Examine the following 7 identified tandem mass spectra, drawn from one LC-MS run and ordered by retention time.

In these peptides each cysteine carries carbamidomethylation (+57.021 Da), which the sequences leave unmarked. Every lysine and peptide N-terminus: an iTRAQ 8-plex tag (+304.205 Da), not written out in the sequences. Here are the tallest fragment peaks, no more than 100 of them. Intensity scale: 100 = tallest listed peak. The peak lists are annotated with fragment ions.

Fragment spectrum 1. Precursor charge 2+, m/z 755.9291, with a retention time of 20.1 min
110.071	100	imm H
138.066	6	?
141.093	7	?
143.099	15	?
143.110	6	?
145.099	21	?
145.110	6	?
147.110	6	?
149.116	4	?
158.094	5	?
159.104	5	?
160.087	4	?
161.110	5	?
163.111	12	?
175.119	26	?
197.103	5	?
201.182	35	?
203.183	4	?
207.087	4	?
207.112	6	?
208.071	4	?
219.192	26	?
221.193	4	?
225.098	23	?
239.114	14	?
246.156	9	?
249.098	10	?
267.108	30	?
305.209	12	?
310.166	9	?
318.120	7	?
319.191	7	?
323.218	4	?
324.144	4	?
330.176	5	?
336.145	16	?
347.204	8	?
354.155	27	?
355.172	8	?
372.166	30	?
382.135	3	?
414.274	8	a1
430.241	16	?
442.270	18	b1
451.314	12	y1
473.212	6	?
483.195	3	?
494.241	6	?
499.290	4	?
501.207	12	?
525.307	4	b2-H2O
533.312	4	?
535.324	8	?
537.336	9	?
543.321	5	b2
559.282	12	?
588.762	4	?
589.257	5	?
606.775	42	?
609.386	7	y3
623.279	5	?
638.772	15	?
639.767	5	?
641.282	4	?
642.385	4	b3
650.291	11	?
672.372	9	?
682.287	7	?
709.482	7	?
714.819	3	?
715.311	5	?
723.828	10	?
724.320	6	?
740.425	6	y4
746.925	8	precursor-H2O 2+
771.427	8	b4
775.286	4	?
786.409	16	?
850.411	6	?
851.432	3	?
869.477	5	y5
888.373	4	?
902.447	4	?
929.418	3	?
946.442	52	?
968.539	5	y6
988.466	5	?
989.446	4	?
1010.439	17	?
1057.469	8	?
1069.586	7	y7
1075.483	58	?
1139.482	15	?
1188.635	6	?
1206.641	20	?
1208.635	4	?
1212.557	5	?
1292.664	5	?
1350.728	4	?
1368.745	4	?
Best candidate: HTVEMGTK
Confidence in the match: 99%
Modifications: only the fixed ones
Stretches of unproven order: G6-T7

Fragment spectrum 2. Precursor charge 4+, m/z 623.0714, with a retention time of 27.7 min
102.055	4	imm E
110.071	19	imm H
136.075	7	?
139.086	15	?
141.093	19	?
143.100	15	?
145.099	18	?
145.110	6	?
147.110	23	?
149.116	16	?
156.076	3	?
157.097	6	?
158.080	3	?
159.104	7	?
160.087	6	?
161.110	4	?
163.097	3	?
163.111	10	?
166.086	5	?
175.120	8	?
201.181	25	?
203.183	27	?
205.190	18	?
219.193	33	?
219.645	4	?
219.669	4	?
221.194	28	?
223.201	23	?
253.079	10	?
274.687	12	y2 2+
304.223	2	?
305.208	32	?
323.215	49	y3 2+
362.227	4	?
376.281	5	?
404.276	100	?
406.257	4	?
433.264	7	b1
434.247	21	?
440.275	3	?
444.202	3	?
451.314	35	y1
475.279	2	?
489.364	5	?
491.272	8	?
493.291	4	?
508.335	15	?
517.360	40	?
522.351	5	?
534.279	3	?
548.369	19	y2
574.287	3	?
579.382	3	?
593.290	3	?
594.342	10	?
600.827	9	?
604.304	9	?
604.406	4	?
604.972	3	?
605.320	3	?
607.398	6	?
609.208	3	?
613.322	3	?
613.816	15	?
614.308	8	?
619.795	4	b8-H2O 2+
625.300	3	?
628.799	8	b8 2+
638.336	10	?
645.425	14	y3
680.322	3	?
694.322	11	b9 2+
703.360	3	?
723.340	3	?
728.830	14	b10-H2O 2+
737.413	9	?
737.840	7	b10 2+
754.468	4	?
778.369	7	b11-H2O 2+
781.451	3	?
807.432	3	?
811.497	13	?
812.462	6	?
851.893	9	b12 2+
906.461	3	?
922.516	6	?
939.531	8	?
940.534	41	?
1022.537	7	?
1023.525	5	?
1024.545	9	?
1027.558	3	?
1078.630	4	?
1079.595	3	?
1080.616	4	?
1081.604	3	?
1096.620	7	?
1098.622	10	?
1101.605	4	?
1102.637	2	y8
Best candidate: QCPVDHTNMSVEAAPPK
Confidence in the match: 99%
Modifications: only the fixed ones
Stretches of unproven order: C2-N8, V11-E12

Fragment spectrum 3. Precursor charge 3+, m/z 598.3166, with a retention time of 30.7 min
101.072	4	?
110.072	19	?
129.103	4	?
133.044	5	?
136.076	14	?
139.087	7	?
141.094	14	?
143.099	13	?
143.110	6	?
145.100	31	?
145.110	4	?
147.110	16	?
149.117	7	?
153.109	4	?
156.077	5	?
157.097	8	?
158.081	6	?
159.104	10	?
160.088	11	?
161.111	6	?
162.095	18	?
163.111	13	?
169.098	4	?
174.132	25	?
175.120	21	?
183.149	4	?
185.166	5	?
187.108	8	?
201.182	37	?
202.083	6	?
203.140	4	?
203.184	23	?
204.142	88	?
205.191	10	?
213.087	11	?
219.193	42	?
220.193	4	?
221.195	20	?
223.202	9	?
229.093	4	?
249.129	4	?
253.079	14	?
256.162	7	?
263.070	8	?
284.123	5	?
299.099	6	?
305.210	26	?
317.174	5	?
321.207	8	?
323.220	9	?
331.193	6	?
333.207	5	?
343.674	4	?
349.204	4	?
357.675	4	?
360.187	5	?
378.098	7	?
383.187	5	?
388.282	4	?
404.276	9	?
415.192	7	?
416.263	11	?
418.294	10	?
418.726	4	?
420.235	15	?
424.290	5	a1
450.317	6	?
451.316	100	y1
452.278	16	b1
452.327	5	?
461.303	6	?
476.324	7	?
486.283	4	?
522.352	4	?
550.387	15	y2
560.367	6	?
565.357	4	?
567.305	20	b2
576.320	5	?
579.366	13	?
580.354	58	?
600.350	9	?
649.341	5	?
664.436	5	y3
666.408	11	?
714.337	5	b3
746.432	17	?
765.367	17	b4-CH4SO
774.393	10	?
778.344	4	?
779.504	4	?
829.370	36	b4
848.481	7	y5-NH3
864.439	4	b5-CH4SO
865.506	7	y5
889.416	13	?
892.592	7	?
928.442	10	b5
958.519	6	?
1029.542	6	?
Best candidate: FDM[+15.9949]DVSNNVK
Confidence in the match: 99%
Modifications: oxidation on M3
Stretches of unproven order: S6-N7

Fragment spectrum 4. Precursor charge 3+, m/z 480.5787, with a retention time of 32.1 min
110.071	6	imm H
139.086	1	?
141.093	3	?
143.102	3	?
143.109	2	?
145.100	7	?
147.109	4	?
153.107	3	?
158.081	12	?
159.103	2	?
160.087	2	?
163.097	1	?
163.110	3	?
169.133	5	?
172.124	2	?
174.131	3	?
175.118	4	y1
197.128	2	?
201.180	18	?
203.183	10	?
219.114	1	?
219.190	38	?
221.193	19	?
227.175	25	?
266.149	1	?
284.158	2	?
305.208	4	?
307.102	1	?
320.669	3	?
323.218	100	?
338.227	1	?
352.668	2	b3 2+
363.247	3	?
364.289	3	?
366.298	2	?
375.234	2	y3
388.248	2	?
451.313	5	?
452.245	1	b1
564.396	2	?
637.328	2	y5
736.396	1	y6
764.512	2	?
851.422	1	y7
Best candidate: M[+15.9949]HDVFDSIR
Confidence in the match: 90%
Modifications: oxidation on M1
Stretches of unproven order: F5-D6, S7-I8

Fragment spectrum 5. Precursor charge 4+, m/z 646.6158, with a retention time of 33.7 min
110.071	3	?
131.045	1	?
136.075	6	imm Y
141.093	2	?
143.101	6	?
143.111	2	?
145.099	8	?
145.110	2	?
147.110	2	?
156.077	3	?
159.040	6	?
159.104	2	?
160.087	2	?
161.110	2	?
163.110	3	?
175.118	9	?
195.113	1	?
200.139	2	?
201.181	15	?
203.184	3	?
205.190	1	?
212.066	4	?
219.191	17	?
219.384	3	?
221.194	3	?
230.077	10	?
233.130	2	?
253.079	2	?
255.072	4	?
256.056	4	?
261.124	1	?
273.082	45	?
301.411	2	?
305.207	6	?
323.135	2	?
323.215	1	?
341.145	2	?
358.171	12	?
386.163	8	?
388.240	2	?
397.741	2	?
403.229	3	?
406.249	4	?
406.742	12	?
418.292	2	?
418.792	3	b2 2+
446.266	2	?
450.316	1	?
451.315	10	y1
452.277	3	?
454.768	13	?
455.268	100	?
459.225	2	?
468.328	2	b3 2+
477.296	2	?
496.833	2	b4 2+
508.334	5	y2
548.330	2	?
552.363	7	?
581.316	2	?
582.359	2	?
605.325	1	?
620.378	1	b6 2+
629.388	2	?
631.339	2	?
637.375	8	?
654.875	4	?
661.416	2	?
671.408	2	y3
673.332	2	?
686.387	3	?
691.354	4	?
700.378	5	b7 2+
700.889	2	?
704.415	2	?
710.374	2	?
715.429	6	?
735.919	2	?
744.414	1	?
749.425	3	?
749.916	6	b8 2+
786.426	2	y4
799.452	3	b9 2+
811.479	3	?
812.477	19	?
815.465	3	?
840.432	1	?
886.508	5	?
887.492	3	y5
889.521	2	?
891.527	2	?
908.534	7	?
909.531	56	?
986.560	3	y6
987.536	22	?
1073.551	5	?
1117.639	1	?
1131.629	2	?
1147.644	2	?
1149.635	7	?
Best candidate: KVVGCSCVVVTDYGK
Confidence in the match: 90%
Modifications: only the fixed ones
Stretches of unproven order: K1-V2, C5-S6

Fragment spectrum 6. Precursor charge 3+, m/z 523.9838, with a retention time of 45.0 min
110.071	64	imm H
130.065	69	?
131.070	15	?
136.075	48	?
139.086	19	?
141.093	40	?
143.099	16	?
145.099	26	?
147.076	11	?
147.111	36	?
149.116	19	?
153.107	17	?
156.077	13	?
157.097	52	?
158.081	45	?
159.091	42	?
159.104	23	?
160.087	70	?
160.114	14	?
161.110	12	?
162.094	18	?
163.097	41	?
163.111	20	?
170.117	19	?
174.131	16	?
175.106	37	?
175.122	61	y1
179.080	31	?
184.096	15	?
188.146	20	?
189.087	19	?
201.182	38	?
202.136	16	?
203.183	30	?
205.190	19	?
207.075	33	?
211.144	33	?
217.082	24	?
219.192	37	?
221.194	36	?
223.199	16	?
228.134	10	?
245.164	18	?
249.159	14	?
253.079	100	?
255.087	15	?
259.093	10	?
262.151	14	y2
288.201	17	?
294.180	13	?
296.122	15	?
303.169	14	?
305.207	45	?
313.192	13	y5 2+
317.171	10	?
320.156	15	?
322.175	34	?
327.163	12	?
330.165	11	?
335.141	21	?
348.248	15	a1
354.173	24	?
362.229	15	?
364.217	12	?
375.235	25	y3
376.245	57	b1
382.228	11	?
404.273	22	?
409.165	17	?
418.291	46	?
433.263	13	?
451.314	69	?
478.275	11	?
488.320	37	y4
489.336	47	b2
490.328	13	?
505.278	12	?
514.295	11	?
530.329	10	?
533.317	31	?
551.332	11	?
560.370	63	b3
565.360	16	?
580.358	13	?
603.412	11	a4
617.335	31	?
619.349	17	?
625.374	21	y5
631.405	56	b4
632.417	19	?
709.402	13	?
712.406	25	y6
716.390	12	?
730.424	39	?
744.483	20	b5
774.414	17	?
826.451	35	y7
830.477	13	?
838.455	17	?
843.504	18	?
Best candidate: ALAALNSHLLSR
Confidence in the match: 99%
Modifications: only the fixed ones
Stretches of unproven order: none

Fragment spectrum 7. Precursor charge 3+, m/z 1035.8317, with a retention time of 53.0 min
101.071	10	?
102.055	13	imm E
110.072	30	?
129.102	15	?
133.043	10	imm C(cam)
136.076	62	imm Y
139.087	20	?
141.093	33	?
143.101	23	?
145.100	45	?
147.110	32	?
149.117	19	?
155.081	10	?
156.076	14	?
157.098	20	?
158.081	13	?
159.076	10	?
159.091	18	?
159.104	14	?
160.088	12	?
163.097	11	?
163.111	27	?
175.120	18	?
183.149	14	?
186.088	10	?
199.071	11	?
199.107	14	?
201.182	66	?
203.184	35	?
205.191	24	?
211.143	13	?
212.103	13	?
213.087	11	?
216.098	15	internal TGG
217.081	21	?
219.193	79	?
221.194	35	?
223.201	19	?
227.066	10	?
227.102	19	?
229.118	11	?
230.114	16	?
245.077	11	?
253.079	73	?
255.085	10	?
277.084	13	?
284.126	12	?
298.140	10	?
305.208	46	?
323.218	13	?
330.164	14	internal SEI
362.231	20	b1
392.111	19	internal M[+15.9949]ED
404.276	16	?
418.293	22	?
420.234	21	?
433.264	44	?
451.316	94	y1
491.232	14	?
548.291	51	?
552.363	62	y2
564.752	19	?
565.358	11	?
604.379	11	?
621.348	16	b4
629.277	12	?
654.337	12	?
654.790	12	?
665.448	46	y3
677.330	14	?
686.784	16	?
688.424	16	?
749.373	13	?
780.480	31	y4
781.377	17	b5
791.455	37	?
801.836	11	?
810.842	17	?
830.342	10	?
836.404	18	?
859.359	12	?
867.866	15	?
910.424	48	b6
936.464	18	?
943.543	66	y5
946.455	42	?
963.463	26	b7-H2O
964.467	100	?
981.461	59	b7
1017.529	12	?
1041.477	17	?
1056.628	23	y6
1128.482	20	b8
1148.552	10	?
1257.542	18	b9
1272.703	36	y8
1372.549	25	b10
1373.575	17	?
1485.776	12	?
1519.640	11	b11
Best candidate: GGTTCEAM[+15.9949]EDFTGGVSEIYDLTK
Confidence in the match: 99%
Modifications: oxidation on M8
Stretches of unproven order: G2-T4, T12-V15, S16-E17

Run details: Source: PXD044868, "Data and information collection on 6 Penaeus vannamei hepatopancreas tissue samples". The biological source of the sample is Penaeus vannamei. Recorded for this sample: material: hepatopancreas; treatment: white spot syndrome virus infection; time: 12 h post infection. The sample was digested using trypsin. Tandem mass spectra were obtained on Q Exactive HF.